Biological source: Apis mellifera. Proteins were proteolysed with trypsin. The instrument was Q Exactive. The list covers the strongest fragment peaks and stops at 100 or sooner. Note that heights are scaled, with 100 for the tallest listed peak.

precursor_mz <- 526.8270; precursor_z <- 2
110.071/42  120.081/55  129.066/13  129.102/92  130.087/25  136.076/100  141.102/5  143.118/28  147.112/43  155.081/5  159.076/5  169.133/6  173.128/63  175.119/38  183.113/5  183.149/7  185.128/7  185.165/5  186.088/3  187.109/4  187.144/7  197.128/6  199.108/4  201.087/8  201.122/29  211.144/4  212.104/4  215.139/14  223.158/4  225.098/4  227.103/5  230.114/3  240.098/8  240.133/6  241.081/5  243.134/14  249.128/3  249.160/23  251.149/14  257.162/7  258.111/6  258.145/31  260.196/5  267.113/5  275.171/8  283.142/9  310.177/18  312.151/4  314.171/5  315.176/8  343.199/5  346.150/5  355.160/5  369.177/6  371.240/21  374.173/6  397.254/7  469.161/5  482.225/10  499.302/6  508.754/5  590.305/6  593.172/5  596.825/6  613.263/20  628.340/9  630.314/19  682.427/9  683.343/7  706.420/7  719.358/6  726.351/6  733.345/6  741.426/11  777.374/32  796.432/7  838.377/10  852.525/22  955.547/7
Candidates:
* SLGITALHIK: very strong, 99%
Elemental formula: C48H85N13O13
Mass error: +0.4 ppm
Intensity explained: 35%
Residues whose order the peaks leave open: S1-L2, T5-L7
Peak labels: 110.071 = Imm-H, 129.102 = y1-H2O, 130.087 = y1-NH3, 147.112 = y1, 173.128 = a2, 183.113 = b2-H2O, 201.122 = b2, 240.133 = b3-H2O, 258.145 = b3, 260.196 = y2, 397.254 = y3, 682.427 = y6, 852.525 = y8